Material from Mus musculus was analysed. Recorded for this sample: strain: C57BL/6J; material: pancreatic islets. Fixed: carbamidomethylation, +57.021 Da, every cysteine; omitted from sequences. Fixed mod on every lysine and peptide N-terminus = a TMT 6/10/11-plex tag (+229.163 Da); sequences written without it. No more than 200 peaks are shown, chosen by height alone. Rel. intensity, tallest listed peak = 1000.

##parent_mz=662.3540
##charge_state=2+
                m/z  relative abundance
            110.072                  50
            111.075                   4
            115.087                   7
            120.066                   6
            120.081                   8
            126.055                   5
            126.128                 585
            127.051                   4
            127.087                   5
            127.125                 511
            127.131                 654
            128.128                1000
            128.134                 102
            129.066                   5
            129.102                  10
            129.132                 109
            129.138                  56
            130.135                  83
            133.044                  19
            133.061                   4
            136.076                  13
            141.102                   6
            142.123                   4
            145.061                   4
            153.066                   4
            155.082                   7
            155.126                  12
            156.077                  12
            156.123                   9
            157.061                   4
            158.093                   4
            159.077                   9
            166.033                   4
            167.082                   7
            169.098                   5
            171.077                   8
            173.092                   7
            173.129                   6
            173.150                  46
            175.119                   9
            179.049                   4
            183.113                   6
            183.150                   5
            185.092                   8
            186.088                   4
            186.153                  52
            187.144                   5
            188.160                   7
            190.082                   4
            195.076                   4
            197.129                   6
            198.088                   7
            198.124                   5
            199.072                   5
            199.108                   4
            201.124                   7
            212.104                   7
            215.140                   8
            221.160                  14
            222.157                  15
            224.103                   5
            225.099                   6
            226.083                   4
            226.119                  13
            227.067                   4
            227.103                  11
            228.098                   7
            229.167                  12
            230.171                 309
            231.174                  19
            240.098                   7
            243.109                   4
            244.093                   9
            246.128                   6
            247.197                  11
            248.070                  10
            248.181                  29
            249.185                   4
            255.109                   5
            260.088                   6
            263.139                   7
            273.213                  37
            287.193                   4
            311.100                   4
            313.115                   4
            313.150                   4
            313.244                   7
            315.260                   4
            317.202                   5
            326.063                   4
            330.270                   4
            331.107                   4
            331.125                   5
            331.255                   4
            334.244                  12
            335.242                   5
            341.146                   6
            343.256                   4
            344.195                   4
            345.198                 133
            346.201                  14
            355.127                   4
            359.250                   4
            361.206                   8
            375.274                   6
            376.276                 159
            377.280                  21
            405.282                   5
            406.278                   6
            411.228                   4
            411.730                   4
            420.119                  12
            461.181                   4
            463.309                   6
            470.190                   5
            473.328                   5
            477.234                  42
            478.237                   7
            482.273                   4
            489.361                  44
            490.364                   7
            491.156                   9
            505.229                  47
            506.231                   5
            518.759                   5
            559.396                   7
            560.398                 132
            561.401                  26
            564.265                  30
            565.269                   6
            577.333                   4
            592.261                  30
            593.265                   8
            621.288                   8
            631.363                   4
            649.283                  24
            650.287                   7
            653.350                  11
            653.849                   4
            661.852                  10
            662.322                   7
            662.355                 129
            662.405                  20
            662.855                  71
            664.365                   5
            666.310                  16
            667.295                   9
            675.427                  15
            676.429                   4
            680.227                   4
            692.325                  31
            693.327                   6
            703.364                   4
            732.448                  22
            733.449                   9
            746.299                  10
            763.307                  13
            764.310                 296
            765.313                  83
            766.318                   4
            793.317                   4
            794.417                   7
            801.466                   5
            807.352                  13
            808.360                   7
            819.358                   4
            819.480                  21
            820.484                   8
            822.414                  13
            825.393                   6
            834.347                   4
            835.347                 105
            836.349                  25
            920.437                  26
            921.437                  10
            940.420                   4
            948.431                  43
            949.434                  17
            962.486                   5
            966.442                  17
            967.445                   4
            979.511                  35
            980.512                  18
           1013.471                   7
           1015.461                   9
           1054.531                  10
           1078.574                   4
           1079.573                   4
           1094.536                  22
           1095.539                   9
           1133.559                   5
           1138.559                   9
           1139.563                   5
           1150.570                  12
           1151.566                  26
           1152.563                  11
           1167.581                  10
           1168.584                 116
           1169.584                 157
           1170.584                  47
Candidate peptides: {"N(+0.98)CSGDALK": "very high, 99%"}
Error: +2.2 ppm
Protein: GPI-specific phospholipase A2-like PGAP3 (Pgap3, A2A559)
Residues: 40-47
Precursor neutral mass: 1322.693 Da
Residues whose order the peaks leave open: none
Peak identities: reporter ion at 126.128; SG-18 internal at 127.051; reporter ion at 127.125; reporter ion at 127.131; reporter ion at 128.128; reporter ion at 128.134; reporter ion at 129.132; reporter ion at 129.138; reporter ion at 130.135; Imm-C(cam) at 133.044; SG internal at 145.061; whole tag at 230.171; whole tag 13C at 231.174; GDA internal at 244.093; CS internal at 248.070; SGD internal at 260.088; a1 at 317.202; SGDA internal at 331.125; b1 at 345.198; b1 13C at 346.201; y1-17 at 359.250; y1 at 376.276; y1 13C at 377.280; CSGD internal at 420.119; a2 at 477.234; a2 13C at 478.237; y2 at 489.361; y2 13C at 490.364; b2 at 505.229; b2 13C at 506.231; y3 at 560.398; y3 13C at 561.401; a3 at 564.265; a3 13C at 565.269; b3 at 592.261; b3 13C at 593.265; a4 at 621.288; b4 at 649.283; b4 13C at 650.287; prec-18(2+) at 653.350; prec-18(2+) 13C at 653.849; prec(2+) at 662.355; prec(2+) 13C at 662.855; y4 at 675.427; y4 13C at 676.429; y5 at 732.448; y5 13C at 733.449; b5-18 at 746.299; b5 at 764.310; b5 13C at 765.313; b5 13C2 at 766.318; y6-18 at 801.466; a6 at 807.352; a6 13C at 808.360; y6 at 819.480; y6 13C at 820.484; b6 at 835.347; b6 13C at 836.349; a7 at 920.437; a7 13C at 921.437; b7 at 948.431; b7 13C at 949.434; y7-17 at 962.486; y7 at 979.511; y7 13C at 980.512